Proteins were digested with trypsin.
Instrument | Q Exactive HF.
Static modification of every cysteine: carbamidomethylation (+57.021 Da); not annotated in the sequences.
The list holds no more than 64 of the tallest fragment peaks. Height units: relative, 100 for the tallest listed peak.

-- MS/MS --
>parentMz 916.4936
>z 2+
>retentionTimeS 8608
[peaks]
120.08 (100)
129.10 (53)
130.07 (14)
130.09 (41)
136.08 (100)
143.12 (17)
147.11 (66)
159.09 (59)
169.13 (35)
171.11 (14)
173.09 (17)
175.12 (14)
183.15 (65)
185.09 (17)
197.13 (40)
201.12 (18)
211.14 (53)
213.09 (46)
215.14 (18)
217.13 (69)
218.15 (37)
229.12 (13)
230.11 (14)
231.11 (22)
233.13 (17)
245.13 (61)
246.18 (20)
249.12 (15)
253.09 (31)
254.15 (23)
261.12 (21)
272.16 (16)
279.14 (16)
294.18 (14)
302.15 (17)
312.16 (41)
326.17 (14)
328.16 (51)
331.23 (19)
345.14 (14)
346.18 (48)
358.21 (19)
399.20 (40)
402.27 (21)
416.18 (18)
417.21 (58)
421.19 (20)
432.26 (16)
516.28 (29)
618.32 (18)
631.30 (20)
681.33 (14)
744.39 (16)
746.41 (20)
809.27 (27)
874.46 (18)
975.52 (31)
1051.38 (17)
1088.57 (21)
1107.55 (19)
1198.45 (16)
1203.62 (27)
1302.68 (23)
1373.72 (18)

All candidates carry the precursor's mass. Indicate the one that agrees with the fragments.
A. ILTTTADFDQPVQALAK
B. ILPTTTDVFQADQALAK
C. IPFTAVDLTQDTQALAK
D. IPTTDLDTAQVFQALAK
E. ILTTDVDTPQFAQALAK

IPFTAVDLTQDTQALAK, choice C. Matched fragment ions of the b and y series: 5 for A, 5 for B, 14 for C, 6 for D and 5 for E.

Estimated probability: 99%
Explained peaks: 147.11 is y1 +K | 218.15 is y2 +A | 331.23 is y3 +L | 402.27 is y4 +A | 746.41 is y7 +DTQ | 874.46 is y8 +Q | 975.52 is y9 +T | 1088.57 is y10 +L | 1203.62 is y11 +D | 1373.72 is y13 +AV | 211.14 is b2 +IP | 358.21 is b3 +F | 744.39 is b7 | 1302.68 is b12 | 129.10 is y1-H2O | 130.09 is y1-NH3 | 201.12 is y2-NH3 | 183.15 is a2 | 254.15 is int(TAV-H2O) | 272.16 is int(TAV) | 328.16 is int(PFT-H2O) | 345.14 is int(TQD) | 346.18 is int(PFT) | 416.18 is int(DTQA) | 417.21 is int(PFTA) | 516.28 is int(PFTAV) | 631.30 is int(PFTAVD) | 120.08 is imm(F)